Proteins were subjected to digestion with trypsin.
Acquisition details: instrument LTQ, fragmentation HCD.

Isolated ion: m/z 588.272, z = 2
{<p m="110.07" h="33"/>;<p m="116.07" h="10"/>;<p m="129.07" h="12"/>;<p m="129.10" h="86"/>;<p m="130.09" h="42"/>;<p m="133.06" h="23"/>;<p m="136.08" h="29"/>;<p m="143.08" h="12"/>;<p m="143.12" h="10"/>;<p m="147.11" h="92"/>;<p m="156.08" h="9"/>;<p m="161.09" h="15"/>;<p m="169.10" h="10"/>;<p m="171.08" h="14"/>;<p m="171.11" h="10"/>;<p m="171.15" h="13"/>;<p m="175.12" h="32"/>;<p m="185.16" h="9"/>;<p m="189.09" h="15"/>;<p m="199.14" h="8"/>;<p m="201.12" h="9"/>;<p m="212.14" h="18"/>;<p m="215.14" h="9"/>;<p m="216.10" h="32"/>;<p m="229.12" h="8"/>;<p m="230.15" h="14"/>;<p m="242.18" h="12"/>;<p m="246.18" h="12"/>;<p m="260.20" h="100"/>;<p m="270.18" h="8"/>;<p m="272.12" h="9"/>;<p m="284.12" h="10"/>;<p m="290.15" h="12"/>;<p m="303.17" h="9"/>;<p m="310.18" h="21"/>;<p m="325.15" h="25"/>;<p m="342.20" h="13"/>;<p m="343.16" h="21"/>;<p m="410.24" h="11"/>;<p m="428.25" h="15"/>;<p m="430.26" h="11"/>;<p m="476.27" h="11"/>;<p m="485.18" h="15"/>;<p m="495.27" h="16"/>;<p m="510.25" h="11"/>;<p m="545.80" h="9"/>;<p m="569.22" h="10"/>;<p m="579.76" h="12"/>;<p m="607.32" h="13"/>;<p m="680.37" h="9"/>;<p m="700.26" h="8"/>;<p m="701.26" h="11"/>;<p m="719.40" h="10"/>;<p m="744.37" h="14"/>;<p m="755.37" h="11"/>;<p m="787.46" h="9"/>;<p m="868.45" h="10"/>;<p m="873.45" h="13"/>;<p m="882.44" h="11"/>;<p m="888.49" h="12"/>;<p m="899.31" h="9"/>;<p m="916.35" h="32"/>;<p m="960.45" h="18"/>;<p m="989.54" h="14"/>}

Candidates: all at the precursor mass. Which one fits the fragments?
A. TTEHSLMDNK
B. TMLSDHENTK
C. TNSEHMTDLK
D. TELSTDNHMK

C, which is TNSEHMTDLK. Matched b and y fragment ions: 1 for A, 1 for B, 10 for C and 1 for D.

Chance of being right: 99%
Explained peaks: 260.20 -> y2 | 147.11 -> y1 | 129.10 -> y1-H2O | 130.09 -> y1-NH3 | 110.07 -> immonium H | 216.10 -> b2 | 916.35 -> b8 | 960.45 -> y8 | 485.18 -> int SEHM | 744.37 -> y6 | 607.32 -> y5 | 242.18 -> y2-H2O | 579.76 -> precursor-NH3++ | 476.27 -> y4 | 569.22 -> b5 | 899.31 -> b8-NH3 | 700.26 -> b6